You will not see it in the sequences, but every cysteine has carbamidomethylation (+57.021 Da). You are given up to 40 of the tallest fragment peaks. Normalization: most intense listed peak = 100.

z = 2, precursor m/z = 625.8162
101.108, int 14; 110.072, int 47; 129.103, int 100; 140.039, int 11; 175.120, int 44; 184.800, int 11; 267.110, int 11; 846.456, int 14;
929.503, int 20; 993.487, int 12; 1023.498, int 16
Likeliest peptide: KEM[+15.9949]SDWLVAR 90%
Chemical formula: C54H87N15O17S
Calculated monoisotopic mass: 1249.6125 Da
Mass error: +4.3 ppm
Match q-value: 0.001
Protein match: Argininosuccinate synthase (argG, A0ACD4B6H0)
Residues: 170-179
Neutral mass: 1249.618 Da
Order not shown by the fragments: K1-E2, S4-A9
Ion assignments:
101.108, int 14 (a1); 110.072, int 47 (unknown); 129.103, int 100 (unknown); 140.039, int 11 (unknown); 175.120, int 44 (y1); 184.800, int 11 (unknown); 267.110, int 11 (unknown); 846.456, int 14 (y7);
929.503, int 20 (unknown); 993.487, int 12 (y8); 1023.498, int 16 (unknown)

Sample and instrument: This one is from Microbacterium sp. Conditions of this sample: strain: HG3. Protein digestion was performed with trypsin. Acquisition instrument: Q Exactive HF.